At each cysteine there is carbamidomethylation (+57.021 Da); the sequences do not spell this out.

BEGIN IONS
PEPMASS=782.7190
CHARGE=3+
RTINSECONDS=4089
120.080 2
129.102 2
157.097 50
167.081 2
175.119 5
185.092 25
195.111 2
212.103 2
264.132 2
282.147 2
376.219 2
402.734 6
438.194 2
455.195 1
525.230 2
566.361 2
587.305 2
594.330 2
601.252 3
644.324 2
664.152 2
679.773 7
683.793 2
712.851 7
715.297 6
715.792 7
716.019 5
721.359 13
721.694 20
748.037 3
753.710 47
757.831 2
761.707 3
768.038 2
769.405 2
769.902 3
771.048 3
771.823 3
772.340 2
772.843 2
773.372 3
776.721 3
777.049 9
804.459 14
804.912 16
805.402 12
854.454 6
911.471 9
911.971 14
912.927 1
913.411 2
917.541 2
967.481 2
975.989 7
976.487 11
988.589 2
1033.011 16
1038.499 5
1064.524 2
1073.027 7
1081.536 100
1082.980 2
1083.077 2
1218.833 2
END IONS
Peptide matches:
* SPPNENVAIHNPFRPWWER | very strong, 99%
PTMs: none
Chemical formula: C108H152N32O28
Error: -4.3 ppm
Bonds covered: 12 of 18
Measured neutral mass: 2345.135 Da
Order not fixed by the main ion series: A8-I9, P12-R14, P15-E18
Ions assigned:
- 120.080: Imm-F
- 157.097: a2
- 167.081: b2-H2O
- 175.119: y1
- 185.092: b2
- 195.111: int PP
- 212.103: int PN
- 264.132: b3-H2O
- 282.147: b3
- 525.230: b5
- 587.305: y8++
- 644.324: y9++
- 712.851: y10++
- 721.359: y17+++
- 721.694: y17+++ isotope
- 753.710: y18+++
- 773.372: y5
- 776.721: prec-H2O+++
- 777.049: prec-NH3+++
- 804.912: y12++
- 854.454: y13++
- 911.471: y14++
- 911.971: y14++ isotope
- 967.481: y15-NH3++
- 975.989: y15++
- 976.487: y15++ isotope
- 1033.011: y16++
- 1073.027: y17-NH3++
- 1081.536: y17++

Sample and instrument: Sample from Homo sapiens. Fragmentation = HCD.